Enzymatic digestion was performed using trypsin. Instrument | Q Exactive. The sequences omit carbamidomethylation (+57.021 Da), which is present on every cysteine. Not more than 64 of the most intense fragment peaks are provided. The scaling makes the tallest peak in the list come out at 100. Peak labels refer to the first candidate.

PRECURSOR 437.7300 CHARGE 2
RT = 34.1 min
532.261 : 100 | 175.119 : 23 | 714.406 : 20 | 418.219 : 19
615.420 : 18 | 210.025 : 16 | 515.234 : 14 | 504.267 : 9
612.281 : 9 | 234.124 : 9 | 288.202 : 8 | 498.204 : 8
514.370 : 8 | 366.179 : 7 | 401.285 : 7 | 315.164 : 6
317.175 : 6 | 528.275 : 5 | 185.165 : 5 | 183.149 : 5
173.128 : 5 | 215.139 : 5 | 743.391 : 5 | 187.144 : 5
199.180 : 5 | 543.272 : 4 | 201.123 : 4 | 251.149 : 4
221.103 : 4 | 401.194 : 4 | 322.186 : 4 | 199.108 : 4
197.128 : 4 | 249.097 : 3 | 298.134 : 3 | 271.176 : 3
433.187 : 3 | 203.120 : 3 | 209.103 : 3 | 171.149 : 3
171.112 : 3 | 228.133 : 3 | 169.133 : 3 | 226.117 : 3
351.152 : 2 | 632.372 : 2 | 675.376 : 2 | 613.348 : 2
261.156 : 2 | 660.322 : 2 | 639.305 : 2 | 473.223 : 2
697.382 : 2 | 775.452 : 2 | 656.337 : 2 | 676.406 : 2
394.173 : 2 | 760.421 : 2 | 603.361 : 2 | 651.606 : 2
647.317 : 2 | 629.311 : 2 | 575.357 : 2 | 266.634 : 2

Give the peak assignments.
532.261 = b4, 418.219 = b3, 515.234 = b4-17, 504.267 = a4, 612.281 = b5-17, 234.124 = a2, 315.164 = b5^2, 743.391 = y6-17, 401.194 = b3-17, 228.133 = y2-18, 613.348 = y5, 760.421 = y6, 629.311 = b5, 266.634 = b4^2

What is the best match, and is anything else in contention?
{"NFRNPLN": 0.90}